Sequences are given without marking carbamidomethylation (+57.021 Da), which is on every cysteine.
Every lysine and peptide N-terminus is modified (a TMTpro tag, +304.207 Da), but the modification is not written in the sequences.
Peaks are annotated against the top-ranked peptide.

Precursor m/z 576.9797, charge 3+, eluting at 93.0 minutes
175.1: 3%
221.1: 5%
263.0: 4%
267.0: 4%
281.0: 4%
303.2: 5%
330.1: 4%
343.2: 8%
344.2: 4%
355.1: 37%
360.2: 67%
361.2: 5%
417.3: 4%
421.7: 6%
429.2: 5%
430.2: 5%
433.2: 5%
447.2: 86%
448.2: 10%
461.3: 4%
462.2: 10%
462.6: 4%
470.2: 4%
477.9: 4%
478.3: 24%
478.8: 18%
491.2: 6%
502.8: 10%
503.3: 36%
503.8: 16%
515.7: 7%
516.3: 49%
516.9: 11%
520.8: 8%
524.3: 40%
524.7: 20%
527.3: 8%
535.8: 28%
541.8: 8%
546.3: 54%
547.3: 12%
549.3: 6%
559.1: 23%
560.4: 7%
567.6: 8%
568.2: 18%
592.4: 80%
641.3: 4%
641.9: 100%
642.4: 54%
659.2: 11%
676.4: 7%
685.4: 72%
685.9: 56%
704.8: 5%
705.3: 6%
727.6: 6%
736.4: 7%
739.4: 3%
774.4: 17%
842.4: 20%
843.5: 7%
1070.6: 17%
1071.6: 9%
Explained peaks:
| m/z | ion |
|---|---|
| 175.1 | y1 |
| 303.2 | y2 |
| 360.2 | y3 |
| 447.2 | y4 |
| 546.3 | y5 |
| 659.2 | y6 |
| 330.1 | y6²⁺ |
| 774.4 | y7 |
| 433.2 | b2 |
| 727.6 | b4 |
| 842.4 | b5 |
| 478.3 | b6²⁺ |
| 1070.6 | b7 |
| 535.8 | b7²⁺ |
| 592.4 | b8²⁺ |
| 641.9 | b9²⁺ |
| 685.4 | b10²⁺ |
| 343.2 | y3-NH3 |
| 429.2 | y4-H2O |
| 430.2 | y4-NH3 |
| 704.8 | b11-H2O²⁺ |
| 361.2 | y3+i |
| 448.2 | y4+i |
| 547.3 | y5+i |
| 843.5 | b5+i |
| 1071.6 | b7+i |
Ranking:
  GAFFDLDLVSGQR [99%]
PTMs: only the fixed ones | Chemical formula: C72[13C]7H122N18[15N]2O23 | Theoretical neutral mass: 1727.9167 Da | Bond coverage: 10 of 12 | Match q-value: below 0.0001 | Protein: Mannosylglycerate hydrolase MGH1-like glycoside hydrolase domain-containing protein (KY5_0712, A0A291Q1W1) | Position in protein: 277-289 | Protein's organism: Streptomyces formicae | Precursor neutral mass: 1727.917 Da

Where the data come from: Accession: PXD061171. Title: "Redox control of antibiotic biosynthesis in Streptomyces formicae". The sample is from Streptomyces formicae. Recorded for this sample: material: whole-cell biomass; medium: SFM agar; time: 5 days growth. Digestion enzyme: trypsin. Peptides were fragmented with CID and the spectra were recorded on Orbitrap Eclipse. MS2 resolution: low (0.5 m/z tolerance).